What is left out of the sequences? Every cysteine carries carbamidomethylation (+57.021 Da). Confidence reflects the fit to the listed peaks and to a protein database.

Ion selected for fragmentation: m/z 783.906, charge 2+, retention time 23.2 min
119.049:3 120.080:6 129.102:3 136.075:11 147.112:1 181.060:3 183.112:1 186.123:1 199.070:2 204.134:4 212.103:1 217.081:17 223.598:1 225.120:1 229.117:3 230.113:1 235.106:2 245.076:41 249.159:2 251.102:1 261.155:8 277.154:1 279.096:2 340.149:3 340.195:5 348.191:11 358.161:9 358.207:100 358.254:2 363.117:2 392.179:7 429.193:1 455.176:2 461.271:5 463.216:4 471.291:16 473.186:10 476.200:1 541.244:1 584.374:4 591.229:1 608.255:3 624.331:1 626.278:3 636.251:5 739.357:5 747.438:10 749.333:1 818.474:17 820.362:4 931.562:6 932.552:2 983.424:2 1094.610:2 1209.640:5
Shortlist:
  DELN[Deamidated]YLAYIIPGGK (99%)
Elemental formula: C73H111N15O23
Theoretical neutral mass: 1565.7977 Da
Bond coverage: 12 of 13
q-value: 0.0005
Observed mass: 1565.797 Da
Stretches of unproven order: D1-E2
Matched peaks: {"129.102": "y1-H2O", "136.075": "immonium Y", "147.112": "y1", "186.123": "y2-H2O", "204.134": "y2", "212.103": "internal PGG", "217.081": "a2", "229.117": "internal LN[Deamidated]", "235.106": "internal AY", "245.076": "b2", "249.159": "internal YL-CO", "251.102": "internal N[Deamidated]Y-CO", "261.155": "y3", "277.154": "internal YL", "279.096": "internal N[Deamidated]Y", "340.149": "b3-H2O", "340.195": "y4-H2O", "348.191": "internal YLA", "358.161": "b3", "358.207": "y4", "392.179": "internal LN[Deamidated]Y", "455.176": "b4-H2O", "461.271": "internal LAYI", "463.216": "internal N[Deamidated]YLA", "471.291": "y5", "473.186": "b4", "584.374": "y6", "608.255": "a5", "636.251": "b5", "747.438": "y7", "749.333": "b6", "818.474": "y8", "820.362": "b7", "931.562": "y9", "983.424": "b8", "1094.610": "y10", "1209.640": "y11"}

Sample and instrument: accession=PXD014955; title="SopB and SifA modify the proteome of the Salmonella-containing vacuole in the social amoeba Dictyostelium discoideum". The study covers Dictyostelium discoideum and Salmonella enterica subsp. enterica serovar Typhimurium str. 14028S. Conditions of this sample: fraction: gel slice 5. enzyme=trypsin. Acquisition details: instrument Q Exactive, fragmentation HCD.